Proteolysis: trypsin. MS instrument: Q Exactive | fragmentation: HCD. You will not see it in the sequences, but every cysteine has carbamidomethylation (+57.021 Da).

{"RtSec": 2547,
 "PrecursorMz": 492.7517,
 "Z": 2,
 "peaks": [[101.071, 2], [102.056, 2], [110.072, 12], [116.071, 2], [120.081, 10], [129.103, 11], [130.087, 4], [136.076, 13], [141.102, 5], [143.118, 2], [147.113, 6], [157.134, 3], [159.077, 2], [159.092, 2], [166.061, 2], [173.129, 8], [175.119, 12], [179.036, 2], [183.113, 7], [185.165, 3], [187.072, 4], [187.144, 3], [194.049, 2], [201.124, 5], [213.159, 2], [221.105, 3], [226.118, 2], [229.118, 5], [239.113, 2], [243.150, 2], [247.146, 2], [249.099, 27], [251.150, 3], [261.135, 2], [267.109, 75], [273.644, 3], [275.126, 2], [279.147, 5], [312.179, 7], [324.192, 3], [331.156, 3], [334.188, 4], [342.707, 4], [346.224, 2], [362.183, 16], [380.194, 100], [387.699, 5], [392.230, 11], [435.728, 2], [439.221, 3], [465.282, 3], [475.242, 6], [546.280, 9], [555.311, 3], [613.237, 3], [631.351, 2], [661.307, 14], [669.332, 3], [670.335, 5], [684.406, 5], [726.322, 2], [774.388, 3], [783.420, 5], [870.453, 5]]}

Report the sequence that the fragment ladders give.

A precursor at m/z 492.7517 with charge 2+ means a neutral mass of 983.489 Da.

y series | from C-terminus | start H2O + H+ (19.018):
y1 175.119: +156.101 = R
y2 312.179: +137.060 = H
y3 475.242: +163.063 = Y
y4 546.280: +71.038 = A
y5 661.307: +115.027 = D
y6 774.388: +113.081 = L/I
MH+ minus the last y ion: 210.11 = an unresolved gap

b series, N-terminal residue first, counted from a proton (1.007):
b ion 324.192: +323.185 = an unresolved gap
b ion 439.221: +115.029 = D

Together the steps give {210.11}LDAYHR, with each open stretch written as its mass. Each L may be isoleucine.

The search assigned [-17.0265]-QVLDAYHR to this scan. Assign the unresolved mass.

210.11: [-17.0265]-QV, 210.100 by calculation
Whole peptide: calculated 983.482 Da, measured 983.489.

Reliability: confident
Matched peaks: y1 = 175.119 | y2 = 312.179 | y3 = 475.242 | y4 = 546.280 | y4++ = 273.644 | y5 = 661.307 | y5++ = 331.156 | y6 = 774.388 | y6++ = 387.699 | b3 = 324.192 | b4 = 439.221 | a2 = 183.113 | Q immonium = 101.071 | H immonium = 110.072 | Y immonium = 136.076